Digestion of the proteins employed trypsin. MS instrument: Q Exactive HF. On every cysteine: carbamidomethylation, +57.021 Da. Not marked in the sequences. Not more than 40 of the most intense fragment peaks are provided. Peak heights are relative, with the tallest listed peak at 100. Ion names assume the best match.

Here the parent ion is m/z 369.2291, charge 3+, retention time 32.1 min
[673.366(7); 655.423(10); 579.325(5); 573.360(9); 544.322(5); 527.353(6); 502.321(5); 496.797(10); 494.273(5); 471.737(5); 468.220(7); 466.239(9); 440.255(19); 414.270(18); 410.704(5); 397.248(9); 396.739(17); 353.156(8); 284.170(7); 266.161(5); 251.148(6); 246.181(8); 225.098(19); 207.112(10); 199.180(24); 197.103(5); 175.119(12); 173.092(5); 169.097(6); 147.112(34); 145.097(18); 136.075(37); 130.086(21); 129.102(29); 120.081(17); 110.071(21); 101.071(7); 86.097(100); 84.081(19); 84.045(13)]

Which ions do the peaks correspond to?
147.112  y1 +K
246.181  y2 +V
414.270  y4 +PA
527.353  y5 +L
396.739  y7 2+ +HQ
440.255  y8 2+ +S
496.797  y9 2+ +L
579.325  b5
129.102  y1-H2O
130.086  y1-NH3
397.248  y4-NH3
199.180  a2
169.097  internal PA
197.103  internal SH-CO
225.098  internal SH
353.156  internal SHQ
466.239  internal LSHQ
84.045  Imm-Q-NH3
84.081  Imm-K-NH3
86.097  Imm-L/I
101.071  Imm-Q
110.071  Imm-H

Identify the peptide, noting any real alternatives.
* LLSHQLPAVK (0.99)